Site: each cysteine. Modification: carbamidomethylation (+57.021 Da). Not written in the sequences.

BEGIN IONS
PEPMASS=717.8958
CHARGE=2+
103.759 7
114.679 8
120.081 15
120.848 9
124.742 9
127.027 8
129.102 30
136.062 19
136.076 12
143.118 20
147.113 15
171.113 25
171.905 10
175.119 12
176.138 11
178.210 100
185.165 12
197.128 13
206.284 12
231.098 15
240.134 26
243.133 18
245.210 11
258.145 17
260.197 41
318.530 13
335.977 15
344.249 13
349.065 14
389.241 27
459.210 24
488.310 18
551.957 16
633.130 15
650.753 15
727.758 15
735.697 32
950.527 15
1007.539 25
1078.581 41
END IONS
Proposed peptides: no confident match
Neutral mass: 1433.777 Da

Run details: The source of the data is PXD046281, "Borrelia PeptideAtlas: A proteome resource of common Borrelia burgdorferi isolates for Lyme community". In terms of species, the sample is from Borreliella burgdorferi.